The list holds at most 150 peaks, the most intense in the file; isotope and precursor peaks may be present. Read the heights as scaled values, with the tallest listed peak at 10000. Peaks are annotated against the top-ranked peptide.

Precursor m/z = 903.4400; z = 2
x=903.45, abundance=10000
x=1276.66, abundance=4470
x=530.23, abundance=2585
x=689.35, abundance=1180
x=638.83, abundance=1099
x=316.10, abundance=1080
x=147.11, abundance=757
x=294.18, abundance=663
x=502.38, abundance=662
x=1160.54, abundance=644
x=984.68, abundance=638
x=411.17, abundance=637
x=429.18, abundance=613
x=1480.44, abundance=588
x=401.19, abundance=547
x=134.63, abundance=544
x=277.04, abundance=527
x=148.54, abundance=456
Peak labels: y1 +K (147.11), y2 +F (294.18), y10 (1276.66), y10^2 (638.83), y11^2 +T (689.35), b3 +C(+39.99)AT (316.10), b4 +I (429.18), b5 +T (530.23), b4-18 (411.17), a4 (401.19)
Top hit: C(+39.99)ATITPDEKRVEEFK (40%)

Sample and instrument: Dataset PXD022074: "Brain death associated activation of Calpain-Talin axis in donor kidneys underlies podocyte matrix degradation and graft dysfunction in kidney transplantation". Sample from Homo sapiens. enzyme=trypsin. MS used: Q Exactive HF.